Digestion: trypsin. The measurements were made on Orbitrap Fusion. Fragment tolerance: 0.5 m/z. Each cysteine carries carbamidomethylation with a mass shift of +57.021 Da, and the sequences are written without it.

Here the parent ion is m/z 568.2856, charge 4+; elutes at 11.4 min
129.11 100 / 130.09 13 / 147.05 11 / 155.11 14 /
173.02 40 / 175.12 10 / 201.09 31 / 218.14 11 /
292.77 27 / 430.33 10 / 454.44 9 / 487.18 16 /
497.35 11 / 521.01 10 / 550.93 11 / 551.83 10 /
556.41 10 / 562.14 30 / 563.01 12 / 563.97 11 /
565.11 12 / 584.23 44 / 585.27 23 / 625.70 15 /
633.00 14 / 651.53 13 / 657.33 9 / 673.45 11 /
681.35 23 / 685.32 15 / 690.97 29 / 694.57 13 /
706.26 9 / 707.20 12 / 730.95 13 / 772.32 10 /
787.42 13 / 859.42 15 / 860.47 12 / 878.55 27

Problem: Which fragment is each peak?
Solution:
- y5, 584.23
- a2, 173.02
- b2, 201.09
- y5²⁺, 292.77
- y16²⁺, 878.55
- y4, 487.18
- y8, 859.42
- y6, 685.32
- y12²⁺, 651.53
- y7, 772.32
- b10²⁺, 521.01
- y8²⁺, 430.33
- y1, 175.12
- b13²⁺ or y13-H2O²⁺, 706.26

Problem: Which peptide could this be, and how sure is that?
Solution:
* AEDAKPQTQAELESSTPPSKR: near certain

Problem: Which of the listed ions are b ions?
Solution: b2 and b10.

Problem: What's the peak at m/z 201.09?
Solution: mz=201.09; ion=b2; description=the first 2 residues (AE), charge 1+